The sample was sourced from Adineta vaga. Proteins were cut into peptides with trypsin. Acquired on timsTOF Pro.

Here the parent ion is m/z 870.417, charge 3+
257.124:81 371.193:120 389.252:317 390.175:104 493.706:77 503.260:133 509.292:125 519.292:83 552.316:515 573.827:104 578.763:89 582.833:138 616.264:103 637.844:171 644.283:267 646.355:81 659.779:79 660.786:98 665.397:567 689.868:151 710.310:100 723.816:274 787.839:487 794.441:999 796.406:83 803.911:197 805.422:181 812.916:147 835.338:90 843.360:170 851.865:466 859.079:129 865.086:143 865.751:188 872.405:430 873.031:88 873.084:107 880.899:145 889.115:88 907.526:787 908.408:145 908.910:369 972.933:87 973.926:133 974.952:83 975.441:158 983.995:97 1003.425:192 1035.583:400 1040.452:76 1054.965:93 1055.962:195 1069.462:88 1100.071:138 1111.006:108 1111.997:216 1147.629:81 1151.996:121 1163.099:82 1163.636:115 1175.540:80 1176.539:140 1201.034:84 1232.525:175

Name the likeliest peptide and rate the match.
YNQTHPDFPMSQQQIELYITR
Est. probability: 99%

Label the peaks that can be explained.
794.441 -> y6; 907.526 -> y7; 665.397 -> y5; 552.316 -> y4; 787.839 -> b13(2+); 851.865 -> b14(2+); 1035.583 -> y8; 389.252 -> y3; 723.816 -> b12(2+); 644.283 -> b5; 803.911 -> y13(2+); 1003.425 -> b8; 637.844 -> y10-NH3(2+); 843.360 -> b14-NH3(2+); 689.868 -> y11(2+); 908.408 -> b15(2+); 509.292 -> y8-H2O(2+); 371.193 -> internal QIE; 1163.636 -> y9; 1111.006 -> b18(2+); 616.264 -> b10(2+); 972.933 -> b16(2+); 646.355 -> y10(2+); 257.124 -> internal QQ; 659.779 -> b11(2+); 493.706 -> b8-NH3(2+)

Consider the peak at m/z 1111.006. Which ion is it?
The signal at m/z 1111.006 corresponds to b18(2+), namely the first 18 residues (YNQTHPDFPMSQQQIELY), charge 2+.

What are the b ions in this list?
b5, b8, b10, b11, b12, b13, b14, b15, b16 and b18.